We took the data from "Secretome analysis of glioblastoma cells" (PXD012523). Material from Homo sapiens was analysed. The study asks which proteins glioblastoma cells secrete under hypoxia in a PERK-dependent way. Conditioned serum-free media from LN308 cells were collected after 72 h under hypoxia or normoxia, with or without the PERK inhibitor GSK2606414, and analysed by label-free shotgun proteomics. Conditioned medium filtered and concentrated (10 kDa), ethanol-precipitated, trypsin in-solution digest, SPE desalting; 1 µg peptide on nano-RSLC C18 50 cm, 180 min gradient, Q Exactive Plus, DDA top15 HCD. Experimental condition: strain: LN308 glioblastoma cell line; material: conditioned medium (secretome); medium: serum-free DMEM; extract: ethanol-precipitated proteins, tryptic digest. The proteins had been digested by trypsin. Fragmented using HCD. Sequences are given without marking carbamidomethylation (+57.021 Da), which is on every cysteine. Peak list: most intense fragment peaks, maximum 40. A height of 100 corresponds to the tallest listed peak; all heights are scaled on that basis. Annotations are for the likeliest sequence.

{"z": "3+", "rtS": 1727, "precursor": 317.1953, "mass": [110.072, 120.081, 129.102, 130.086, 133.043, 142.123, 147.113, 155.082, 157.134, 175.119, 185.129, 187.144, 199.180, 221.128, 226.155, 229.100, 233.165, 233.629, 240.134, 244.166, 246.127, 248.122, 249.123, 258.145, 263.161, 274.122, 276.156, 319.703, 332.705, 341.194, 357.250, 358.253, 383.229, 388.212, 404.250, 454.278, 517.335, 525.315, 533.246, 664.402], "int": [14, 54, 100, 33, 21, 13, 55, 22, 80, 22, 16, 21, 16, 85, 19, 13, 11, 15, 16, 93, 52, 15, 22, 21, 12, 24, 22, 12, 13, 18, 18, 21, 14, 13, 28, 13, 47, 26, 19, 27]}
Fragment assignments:
* 147.113 = y1 +K
* 276.156 = y2 +E
* 404.250 = y3 +K
* 517.335 = y4 +I
* 664.402 = y5 +F
* 332.705 = y5²⁺
* 383.229 = y6²⁺ +T
* 185.129 = b2 +AL
* 129.102 = y1-H2O
* 130.086 = y1-NH3
* 258.145 = y2-H2O
* 157.134 = a2
* 120.081 = imm(F)
Proposed sequence: ALTFIKEK (prob. 99%)
Formula: C45H76N10O12 | Source protein: Collagen alpha-1(XII) chain (COL12A1, Q99715) | Residues: 2406-2413 | Measured neutral mass: 948.564 Da | Residues whose order the peaks leave open: A1-L2